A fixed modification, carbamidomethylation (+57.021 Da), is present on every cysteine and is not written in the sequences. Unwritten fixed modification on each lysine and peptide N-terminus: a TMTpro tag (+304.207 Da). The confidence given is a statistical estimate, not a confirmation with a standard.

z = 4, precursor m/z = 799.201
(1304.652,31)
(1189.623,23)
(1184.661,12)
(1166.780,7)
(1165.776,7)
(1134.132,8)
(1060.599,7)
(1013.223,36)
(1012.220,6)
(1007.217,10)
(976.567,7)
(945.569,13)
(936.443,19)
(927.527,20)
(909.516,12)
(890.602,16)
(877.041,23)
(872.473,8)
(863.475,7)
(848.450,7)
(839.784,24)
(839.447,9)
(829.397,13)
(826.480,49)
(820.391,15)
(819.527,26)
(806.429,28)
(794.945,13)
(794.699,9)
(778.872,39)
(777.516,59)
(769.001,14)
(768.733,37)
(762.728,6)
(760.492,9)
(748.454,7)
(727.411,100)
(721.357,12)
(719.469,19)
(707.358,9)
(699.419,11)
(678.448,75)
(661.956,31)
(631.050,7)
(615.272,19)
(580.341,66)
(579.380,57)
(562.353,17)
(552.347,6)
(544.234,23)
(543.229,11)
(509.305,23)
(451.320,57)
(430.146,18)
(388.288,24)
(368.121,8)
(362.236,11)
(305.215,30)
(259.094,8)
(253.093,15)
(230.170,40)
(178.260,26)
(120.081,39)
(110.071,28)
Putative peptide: GFAFVTFDDHDTVDKIVVQK [very strong, 99%]
Elemental formula: C129[13C]21H232N28[15N]6O41 | Monoisotopic mass: 3192.7641 Da | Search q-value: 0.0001
Interpreted peaks:
727.411  b4+
678.448  y3+
580.341  b3+
777.516  y4+
451.320  y1+
579.380  y2+
826.480  b5+
120.081  imm F
778.872  b11++
768.733  b15+++
661.956  y6++
1304.652  b9+
305.215  cleaved tag
110.071  imm H
806.429  b16+++
819.527  y9++
839.784  b17+++ isotope
877.041  y10++
509.305  b2+
1189.623  b8+
927.527  b6+
719.469  y7++
936.443  b14++
562.353  y2-NH3+
890.602  y5+
253.093  internal DH
820.391  b12-H2O++
769.001  y8++
794.945  parent-NH3++++
945.569  y11++
829.397  b12++
721.357  b10++
909.516  b6-H2O+
1184.661  y15++
699.419  a4+
362.236  b1+
839.447  b17+++
760.492  y4-NH3+
794.699  parent-H2O++++
368.121  internal DDH
872.473  b18+++
1134.132  y14++
748.454  internal TVDK
1060.599  y13++
552.347  a3+

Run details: The material is from Mus musculus. Conditions of this sample: material: heart. Proteins were proteolysed with trypsin. Mass spectrometer Orbitrap Fusion Lumos, fragmentation HCD.